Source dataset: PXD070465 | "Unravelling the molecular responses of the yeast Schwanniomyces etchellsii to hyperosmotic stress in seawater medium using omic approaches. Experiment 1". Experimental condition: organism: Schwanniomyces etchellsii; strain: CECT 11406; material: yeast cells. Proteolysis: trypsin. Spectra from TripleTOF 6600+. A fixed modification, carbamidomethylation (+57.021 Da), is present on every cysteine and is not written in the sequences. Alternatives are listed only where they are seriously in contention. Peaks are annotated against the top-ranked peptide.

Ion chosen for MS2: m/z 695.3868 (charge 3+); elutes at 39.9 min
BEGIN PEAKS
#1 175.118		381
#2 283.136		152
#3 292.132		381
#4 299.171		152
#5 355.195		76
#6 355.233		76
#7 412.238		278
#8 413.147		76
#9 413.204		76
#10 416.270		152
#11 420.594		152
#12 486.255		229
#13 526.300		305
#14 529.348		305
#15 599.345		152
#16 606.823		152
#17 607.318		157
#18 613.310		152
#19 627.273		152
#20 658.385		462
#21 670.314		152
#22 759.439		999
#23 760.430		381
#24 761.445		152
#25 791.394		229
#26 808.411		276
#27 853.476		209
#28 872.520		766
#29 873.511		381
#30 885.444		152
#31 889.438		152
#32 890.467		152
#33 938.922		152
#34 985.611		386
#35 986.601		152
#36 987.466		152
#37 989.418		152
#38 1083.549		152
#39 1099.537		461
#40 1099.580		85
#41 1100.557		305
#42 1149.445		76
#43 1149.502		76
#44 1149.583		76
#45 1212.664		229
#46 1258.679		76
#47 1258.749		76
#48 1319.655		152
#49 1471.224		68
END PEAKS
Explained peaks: 175.118 [y1]; 292.132 [internal QY]; 299.171 [b3]; 355.233 [internal QLL]; 526.300 [b5]; 529.348 [y4]; 658.385 [y5]; 759.439 [y6]; 791.394 [b8-NH3]; 872.520 [y7]; 985.611 [y8]; 1099.537 [b10]
Candidate: LNALNGPQYQLLTELLQR - 0.90
Modifications: none | Elemental formula: C93H154N26O28 | Theoretical neutral mass: 2083.1426 Da | Precursor error: -1.9 ppm | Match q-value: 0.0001 | Measured neutral mass: 2083.139 Da